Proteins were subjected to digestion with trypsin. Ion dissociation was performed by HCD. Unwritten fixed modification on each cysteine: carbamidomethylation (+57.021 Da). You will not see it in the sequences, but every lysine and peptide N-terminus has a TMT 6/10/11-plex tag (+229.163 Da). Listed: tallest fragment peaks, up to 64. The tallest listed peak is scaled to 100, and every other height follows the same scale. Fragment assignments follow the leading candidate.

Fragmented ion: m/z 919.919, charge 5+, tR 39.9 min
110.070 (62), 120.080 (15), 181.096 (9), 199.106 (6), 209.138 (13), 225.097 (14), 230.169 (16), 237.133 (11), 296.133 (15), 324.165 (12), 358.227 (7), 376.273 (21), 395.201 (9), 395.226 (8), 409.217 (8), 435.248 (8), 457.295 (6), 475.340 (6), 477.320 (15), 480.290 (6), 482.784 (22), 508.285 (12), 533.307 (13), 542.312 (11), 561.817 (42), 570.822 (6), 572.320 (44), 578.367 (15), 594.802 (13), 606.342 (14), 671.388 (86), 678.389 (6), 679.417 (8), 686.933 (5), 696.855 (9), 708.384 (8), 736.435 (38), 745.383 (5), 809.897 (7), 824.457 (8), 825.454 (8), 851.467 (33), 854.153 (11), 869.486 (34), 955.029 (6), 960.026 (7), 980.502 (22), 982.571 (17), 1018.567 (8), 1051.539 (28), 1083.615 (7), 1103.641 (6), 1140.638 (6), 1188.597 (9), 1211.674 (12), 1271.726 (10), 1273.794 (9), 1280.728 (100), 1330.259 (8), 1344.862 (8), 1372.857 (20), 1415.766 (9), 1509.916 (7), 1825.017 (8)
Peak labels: 110.070 imm H | 120.080 imm F | 181.096 PT-H2O internal | 199.106 PT internal | 209.138 HV-CO internal | 225.097 SH internal | 230.169 cleaved tag | 237.133 HV internal | 296.133 ASH internal | 324.165 SHV internal | 358.227 b1+ | 376.273 y1+ | 395.201 ASHV internal | 409.217 LASH internal | 457.295 b2+ | 477.320 y2+ | 572.320 b3+ | 578.367 y3+ | 594.802 y9++ | 671.388 b4+ | 679.417 y4+ | 736.435 y5+ | 851.467 y6+ | 854.153 y22+++ | 869.486 b6+ | 955.029 y16++ | 960.026 b17-H2O++ | 980.502 y7+ | 982.571 b7+ | 1018.567 b18++ | 1051.539 y8+ | 1083.615 b8+ | 1103.641 b30+++ | 1140.638 b9+ | 1188.597 y9+ | 1211.674 b10+ | 1271.726 y22-H2O++ | 1280.728 y22++ | 1330.259 y23++ | 1415.766 b12+
Top candidate: QVDVPTLTGAFGILASHVPTLQVLRPGLVVVHAEDGTTTK
Est. probability: 0.99
Molecular formula: C202[13C]8H346N52[15N]2O60
Calculated monoisotopic mass: 4594.5892 Da
Share of listed intensity explained: 75%
Bonds covered: 23 of 39
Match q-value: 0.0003
Residues the ladder does not order: P5-T6, F11-G12, I13-H17, P19-L24, R25-V30